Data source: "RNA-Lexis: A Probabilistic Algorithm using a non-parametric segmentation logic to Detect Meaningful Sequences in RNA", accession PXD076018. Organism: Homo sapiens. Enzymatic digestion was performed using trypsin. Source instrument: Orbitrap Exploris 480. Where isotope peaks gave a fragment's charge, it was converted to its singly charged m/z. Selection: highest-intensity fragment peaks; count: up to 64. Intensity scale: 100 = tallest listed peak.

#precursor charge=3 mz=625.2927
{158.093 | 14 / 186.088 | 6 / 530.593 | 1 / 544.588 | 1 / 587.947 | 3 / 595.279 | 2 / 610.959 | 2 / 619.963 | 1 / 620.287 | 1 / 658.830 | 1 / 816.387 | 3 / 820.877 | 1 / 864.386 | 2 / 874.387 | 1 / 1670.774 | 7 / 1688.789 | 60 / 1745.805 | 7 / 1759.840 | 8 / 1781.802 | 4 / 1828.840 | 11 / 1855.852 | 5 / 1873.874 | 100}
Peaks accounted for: 1873.874 -> p, 1688.789 -> y16, 158.093 -> a2, 1759.840 -> y17, 1670.774 -> y16-18, 186.088 -> b2, 816.387 -> y15^2, 864.386 -> b17^2, 658.830 -> y12^2, 820.877 -> b16^2
Proposed peptide: [Carbamidomethyl]-GAGGEENKENERPSAGSK [25%]
Precursor neutral mass: 1872.856 Da